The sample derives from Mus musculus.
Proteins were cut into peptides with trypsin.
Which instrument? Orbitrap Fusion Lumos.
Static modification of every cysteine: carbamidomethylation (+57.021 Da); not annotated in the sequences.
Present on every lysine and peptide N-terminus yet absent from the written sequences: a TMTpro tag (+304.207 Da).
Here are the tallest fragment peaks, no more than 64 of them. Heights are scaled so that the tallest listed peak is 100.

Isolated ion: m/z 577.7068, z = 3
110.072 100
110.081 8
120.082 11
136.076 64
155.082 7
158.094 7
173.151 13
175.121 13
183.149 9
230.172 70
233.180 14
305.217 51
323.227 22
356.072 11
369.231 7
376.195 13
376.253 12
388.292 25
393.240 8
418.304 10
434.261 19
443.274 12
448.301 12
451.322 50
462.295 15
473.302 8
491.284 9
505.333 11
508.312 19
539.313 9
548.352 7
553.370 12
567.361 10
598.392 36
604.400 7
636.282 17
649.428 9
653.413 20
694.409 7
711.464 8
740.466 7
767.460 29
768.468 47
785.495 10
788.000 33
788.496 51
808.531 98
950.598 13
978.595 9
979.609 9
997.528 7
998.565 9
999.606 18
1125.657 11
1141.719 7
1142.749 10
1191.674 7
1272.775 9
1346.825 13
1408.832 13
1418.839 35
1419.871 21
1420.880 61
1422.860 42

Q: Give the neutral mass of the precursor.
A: Using (m/z − 1.00728) × 3, the mass is 1730.099 Da.

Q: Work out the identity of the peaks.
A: 451.32 -> y1; 598.39 -> y2; 711.46 -> y3; 808.53 -> y4; 649.43 -> y6^2+; 434.26 -> b1; 491.28 -> b2; 462.30 -> b3^2+; 567.36 -> b5^2+; 120.08 -> immonium F; 305.22 -> intact tag

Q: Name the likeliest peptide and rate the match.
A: EGKPIFK, very high, 99%

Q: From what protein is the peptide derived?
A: cAMP and cAMP-inhibited cGMP 3',5'-cyclic phosphodiesterase 10A (Pde10a, Q8CA95), residues 315 to 321; the same sequence is also encoded elsewhere (other genes: 1).

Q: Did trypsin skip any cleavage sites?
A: No missed cleavages.

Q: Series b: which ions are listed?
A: b1, b2, b3 and b5.

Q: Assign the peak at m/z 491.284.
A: You are looking at b2 at m/z 491.284, which corresponds to the first 2 residues (EG), charge 1+.